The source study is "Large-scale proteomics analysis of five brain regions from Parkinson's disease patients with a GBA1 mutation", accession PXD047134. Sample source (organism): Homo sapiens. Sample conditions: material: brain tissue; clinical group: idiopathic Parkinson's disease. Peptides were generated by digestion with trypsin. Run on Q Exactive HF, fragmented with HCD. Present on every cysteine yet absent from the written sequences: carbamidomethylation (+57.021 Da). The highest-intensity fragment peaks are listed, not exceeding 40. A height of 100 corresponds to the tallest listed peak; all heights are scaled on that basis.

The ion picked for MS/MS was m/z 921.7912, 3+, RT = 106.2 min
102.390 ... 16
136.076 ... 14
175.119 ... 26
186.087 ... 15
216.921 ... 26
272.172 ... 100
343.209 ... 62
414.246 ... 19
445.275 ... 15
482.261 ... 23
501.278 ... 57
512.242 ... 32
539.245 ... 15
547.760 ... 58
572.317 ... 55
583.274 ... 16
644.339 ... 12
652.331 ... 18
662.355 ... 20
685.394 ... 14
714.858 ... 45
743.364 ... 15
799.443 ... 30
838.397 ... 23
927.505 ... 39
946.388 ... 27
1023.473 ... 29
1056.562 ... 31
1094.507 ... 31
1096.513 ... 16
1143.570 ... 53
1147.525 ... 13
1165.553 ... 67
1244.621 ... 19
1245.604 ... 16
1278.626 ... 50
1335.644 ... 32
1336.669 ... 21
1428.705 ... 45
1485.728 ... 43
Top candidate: LPSGPAEGEGQAALGPSTSEQNLASAAPR
Probability: 98%
Runners-up: n/a
Chemical formula: C115H187N35O44
Calculated mass: 2762.3471 Da
Bonds covered: 18 of 28
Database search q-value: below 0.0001
From protein: C2 calcium-dependent domain-containing protein 4C (C2CD4C, Q8TF44)
Position in protein: 56-84
Organism: Homo sapiens
Matched peaks: {"175.119": "y1", "272.172": "y2", "343.209": "y3", "414.246": "y4", "501.278": "y5", "572.317": "y6", "685.394": "y7", "799.443": "y8", "927.505": "y9", "1143.570": "y11", "1244.621": "y12", "1428.705": "y14", "714.858": "y14 2+", "1485.728": "y15", "743.364": "y15 2+", "652.331": "b7", "838.397": "b9", "1023.473": "b11", "1094.507": "b12", "1165.553": "b13", "1278.626": "b14", "1335.644": "b15", "1147.525": "b13-H2O", "186.087": "GQ internal", "539.245": "PSGPAE internal"}